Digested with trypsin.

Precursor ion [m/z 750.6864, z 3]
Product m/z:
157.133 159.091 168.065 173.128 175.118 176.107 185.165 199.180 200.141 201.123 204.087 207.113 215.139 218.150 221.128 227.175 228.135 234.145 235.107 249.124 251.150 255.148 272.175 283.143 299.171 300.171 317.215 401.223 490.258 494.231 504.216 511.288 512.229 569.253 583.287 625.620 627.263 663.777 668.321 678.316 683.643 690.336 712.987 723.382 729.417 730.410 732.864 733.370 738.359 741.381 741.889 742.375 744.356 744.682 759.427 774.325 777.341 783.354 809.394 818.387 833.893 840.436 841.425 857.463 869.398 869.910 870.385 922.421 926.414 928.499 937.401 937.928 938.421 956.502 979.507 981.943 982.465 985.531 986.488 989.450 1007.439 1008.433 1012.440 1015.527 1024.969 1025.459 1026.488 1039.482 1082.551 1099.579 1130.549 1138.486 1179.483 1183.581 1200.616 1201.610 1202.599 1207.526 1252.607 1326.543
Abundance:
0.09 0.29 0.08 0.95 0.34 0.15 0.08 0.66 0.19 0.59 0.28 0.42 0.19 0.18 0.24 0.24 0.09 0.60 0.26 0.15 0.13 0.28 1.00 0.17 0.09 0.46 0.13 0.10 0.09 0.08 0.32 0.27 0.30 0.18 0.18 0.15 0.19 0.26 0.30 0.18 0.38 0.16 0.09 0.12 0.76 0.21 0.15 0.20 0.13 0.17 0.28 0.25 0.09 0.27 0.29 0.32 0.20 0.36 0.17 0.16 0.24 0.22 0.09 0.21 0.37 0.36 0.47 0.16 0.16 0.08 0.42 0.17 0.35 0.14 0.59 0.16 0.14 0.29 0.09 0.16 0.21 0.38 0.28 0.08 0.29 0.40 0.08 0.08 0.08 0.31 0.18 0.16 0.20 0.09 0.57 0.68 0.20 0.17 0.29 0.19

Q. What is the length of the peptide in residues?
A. The peptide has 19 residues.

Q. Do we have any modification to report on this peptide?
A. No, nothing to report.

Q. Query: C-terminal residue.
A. Lysine (K)

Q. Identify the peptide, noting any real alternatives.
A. IIGDHTDKYAQAYFDYDSK (0.98)

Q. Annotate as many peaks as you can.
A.
mz,ion
199.180,a2
227.175,b2
234.145,y2
627.263,y5
712.987,y18^3
744.682,p-H2O^3
774.325,y6
869.910,b15^2
926.414,y15^2
937.401,y7
1008.433,y8
1012.440,y17^2
1026.488,b9-NH3
1207.526,y10
Likely interfering peptide: TVSSHALNIFGDHSDVYAC[Carbamidomethyl]R (3+), giving y1 175.118, b2 201.123, y4 569.253, b6 583.287, y5 668.321, y8 1007.439, y10 1179.483